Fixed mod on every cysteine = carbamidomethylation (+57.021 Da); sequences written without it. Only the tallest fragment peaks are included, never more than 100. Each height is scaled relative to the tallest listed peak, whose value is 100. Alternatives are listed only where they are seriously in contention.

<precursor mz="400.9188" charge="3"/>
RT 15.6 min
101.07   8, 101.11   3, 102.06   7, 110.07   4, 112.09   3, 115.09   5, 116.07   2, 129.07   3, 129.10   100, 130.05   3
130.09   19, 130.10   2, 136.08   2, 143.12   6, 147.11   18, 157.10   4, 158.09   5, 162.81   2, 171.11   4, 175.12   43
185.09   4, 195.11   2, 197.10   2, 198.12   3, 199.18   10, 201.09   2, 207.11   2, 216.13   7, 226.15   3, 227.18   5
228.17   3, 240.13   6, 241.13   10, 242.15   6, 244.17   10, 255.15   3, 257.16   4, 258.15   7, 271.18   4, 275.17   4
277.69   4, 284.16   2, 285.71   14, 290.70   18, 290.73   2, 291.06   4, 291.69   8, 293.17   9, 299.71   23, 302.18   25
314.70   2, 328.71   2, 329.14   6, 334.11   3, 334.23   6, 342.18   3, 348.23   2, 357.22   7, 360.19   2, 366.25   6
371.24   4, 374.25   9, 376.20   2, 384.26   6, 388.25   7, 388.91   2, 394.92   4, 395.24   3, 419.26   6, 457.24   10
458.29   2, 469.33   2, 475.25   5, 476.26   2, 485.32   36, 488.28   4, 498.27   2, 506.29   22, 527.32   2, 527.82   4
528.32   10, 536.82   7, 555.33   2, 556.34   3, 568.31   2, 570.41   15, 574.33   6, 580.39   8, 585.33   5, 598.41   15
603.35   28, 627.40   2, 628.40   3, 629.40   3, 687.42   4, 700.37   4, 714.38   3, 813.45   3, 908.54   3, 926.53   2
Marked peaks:
y1 +K: 147.11
y4 +GSK: 419.26
y5 +S: 506.29
y6 +P: 603.35
y6++: 302.18
b3 +TRV: 357.22
b4 +K: 485.32
b5 +L: 598.41
b5++: 299.71
b6++ +P: 348.23
b9 +SGS: 926.53
b10++ +K: 527.82
y1-H2O: 129.10
y1-NH3: 130.09
y5-H2O: 488.28
y6-H2O: 585.33
y6-H2O++: 293.17
b2-NH3: 241.13
b5-H2O: 580.39
b5-H2O++: 290.70
b9-H2O: 908.54
a5: 570.41
precursor-H2O+++: 394.92
precursor-NH3+++: 395.24
internal-PSGS: 329.14
internal-SGSK: 360.19
internal-PSGSK: 457.24
immonium K: 101.11
immonium R-NH3: 112.09
Top hit: TRVKLPSGSKK
Reliability: high
Modified residues: none
Elemental formula: C52H97N17O15
Precursor mass error: -0.4 ppm
Intensity explained: 54%
Protein's organism: Homo sapiens
Precursor neutral mass: 1199.735 Da
Order not fixed by the main ion series: T1-V3, G8-S9

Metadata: The sample derives from Homo sapiens. Digest: trypsin. The spectra come from Orbitrap Exploris 240, and fragmentation was by HCD.